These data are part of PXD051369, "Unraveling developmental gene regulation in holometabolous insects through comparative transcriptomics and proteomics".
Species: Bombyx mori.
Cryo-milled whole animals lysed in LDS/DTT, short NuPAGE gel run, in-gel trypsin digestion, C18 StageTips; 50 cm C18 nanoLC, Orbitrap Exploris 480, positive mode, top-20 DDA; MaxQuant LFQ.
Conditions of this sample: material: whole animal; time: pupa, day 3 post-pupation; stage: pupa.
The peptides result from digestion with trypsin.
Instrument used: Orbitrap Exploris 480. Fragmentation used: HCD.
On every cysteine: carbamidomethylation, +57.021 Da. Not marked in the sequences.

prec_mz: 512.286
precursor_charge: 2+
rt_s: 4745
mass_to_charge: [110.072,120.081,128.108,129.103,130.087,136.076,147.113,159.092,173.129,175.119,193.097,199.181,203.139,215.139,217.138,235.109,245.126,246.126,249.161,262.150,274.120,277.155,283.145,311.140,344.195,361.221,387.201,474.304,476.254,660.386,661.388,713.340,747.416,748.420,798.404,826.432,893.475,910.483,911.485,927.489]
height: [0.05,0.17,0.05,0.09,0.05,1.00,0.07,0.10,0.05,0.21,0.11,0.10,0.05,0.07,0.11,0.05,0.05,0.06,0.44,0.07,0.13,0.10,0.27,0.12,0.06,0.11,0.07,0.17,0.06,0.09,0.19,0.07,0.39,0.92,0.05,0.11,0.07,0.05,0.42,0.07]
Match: IYSWIVSR, probability 99%
Modifications: none; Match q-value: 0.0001; Neutral mass: 1022.557 Da
Peak identities:
136.076 imm. Y
159.092 imm. W
175.119 y1
245.126 y2-NH3
246.126 int SW-CO
249.161 a2
262.150 y2
274.120 int SW
277.155 b2
344.195 y3-NH3
361.221 y3
387.201 int SWI
474.304 y4
660.386 y5
747.416 y6
910.483 y7